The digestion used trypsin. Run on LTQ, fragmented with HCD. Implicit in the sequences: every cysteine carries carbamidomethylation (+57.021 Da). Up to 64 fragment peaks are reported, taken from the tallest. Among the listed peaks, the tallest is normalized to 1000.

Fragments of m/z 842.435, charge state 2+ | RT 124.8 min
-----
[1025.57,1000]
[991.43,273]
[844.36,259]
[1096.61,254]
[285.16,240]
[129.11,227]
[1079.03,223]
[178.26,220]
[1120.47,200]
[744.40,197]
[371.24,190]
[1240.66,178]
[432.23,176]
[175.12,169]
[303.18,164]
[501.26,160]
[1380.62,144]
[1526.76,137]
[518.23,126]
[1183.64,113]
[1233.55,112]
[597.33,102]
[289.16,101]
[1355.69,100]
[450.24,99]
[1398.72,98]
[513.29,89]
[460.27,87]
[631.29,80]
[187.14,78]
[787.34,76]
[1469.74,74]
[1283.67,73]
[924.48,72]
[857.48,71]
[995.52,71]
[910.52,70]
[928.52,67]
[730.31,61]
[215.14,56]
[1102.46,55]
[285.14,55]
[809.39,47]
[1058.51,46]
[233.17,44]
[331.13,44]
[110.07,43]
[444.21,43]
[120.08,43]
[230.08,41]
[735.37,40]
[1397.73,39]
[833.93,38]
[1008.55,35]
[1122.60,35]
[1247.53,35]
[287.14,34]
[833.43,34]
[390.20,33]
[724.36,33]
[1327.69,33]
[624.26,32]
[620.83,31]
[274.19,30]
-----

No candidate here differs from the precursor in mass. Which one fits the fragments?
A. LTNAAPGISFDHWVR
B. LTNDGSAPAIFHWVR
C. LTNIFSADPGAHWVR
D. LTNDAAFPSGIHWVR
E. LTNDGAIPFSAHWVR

Final answer: B, LTNDGSAPAIFHWVR. Matching the b and y ions to the spectrum gives 8 for A, 18 for B, 8 for C, 11 for D and 12 for E.

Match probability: 0.99
Assignments: 175.12 is y1, 274.19 is y2, 460.27 is y3, 597.33 is y4, 744.40 is y5, 857.48 is y6, 928.52 is y7, 1025.57 is y8, 513.29 is y8(2+), 1096.61 is y9, 1183.64 is y10, 1240.66 is y11, 620.83 is y11(2+), 1355.69 is y12, 1469.74 is y13, 735.37 is y13(2+), 215.14 is b2, 444.21 is b4, 1008.55 is y8-NH3, 809.39 is b9-H2O, 187.14 is a2, 833.43 is prec-H2O(2+), 833.93 is prec-NH3(2+), 230.08 is int. ND, 285.14 is int. FH, 331.13 is int. TND, 110.07 is H immonium, 120.08 is F immonium